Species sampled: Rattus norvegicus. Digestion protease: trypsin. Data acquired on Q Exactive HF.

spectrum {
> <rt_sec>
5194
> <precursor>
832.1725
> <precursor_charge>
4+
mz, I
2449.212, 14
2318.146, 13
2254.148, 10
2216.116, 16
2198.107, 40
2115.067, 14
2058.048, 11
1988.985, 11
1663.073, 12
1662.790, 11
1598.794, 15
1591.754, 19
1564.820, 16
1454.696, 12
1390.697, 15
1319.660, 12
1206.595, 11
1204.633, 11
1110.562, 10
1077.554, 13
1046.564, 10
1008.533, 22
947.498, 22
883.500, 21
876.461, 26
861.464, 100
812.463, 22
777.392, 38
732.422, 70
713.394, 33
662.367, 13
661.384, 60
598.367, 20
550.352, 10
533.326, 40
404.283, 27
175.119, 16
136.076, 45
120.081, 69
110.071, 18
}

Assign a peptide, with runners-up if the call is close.
[+304.2071]-VEQAEFSELNLVAHADGTYAVDM[+15.9949]QVLR, near certain, 99%

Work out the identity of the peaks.
175.119 = y1, 662.367 = y5, 777.392 = y6, 876.461 = y7, 947.498 = y8, 1110.562 = y9, 1454.696 = y13, 1591.754 = y14, 1662.790 = y15, 1988.985 = y18, 2318.146 = y21, 404.283 = b1, 533.326 = b2, 661.384 = b3, 732.422 = b4, 861.464 = b5, 1008.533 = b6, 1564.820 = b11, 2058.048 = b16, 2115.067 = b17, 2216.116 = b18, 598.367 = y5-CH4SO, 713.394 = y6-CH4SO, 812.463 = y7-CH4SO, 883.500 = y8-CH4SO, 1046.564 = y9-CH4SO, 1204.633 = y11-CH4SO, 1319.660 = y12-CH4SO, 1390.697 = y13-CH4SO, 1598.794 = y15-CH4SO, 2254.148 = y21-CH4SO, 1077.554 = b7-H2O, 1206.595 = b8-H2O, 2198.107 = b18-H2O, 110.071 = imm. H, 120.081 = imm. F, 136.076 = imm. Y

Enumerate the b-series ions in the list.
b1, b2, b3, b4, b5, b6, b11, b16, b17 and b18.

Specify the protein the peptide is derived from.
Synapsin-2 (Syn2, Q63537), residues 144 to 170.